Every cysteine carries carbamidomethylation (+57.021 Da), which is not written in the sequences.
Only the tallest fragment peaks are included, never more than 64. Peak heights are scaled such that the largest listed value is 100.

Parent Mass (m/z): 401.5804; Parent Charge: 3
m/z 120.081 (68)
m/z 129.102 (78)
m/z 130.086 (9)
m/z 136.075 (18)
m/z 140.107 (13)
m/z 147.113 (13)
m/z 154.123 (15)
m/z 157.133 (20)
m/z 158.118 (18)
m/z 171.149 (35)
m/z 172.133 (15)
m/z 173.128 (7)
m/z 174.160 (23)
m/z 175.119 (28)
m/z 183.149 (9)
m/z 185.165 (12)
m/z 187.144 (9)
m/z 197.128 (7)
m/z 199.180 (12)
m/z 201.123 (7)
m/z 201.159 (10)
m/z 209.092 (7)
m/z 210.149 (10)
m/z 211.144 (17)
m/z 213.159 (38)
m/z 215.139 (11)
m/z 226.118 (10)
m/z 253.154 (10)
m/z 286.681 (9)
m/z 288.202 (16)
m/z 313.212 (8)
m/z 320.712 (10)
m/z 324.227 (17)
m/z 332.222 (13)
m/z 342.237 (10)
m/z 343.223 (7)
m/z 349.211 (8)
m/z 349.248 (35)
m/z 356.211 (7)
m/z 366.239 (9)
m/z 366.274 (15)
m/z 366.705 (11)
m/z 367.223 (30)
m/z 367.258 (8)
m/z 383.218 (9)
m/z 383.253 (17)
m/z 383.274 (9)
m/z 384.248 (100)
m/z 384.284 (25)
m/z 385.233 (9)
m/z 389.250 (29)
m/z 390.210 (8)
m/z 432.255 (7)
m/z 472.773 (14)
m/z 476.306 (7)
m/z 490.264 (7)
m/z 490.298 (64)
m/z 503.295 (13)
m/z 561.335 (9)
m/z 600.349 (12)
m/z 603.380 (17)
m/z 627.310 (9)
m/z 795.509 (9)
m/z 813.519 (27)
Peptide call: FNKPLLTTLR 99%
Mods: none; Formula: C56H95N15O14; Calculated mass: 1201.7183 Da; Matched intensity: 26%; Source protein: Gvp36p (GVP36, Q5A473); Order taken from the database: F1-K3, P4-L5
Interpreted peaks: 120.08 (imm F) | 175.12 (y1) | 288.20 (y2) | 324.23 (internal PLL) | 389.25 (y3) | 390.21 (b3) | 490.30 (y4) | 600.35 (b5) | 603.38 (y5) | 795.51 (y7-H2O) | 813.52 (y7)

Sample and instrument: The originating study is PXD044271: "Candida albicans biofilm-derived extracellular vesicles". In terms of species, the sample is from Candida albicans. Experimental condition: strain: SC5314; material: biofilm-derived extracellular vesicles; medium: RPMI 1640 with HEPES; time: 48 h biofilm growth. Protease used: trypsin. What were the spectra measured on? Q Exactive HF.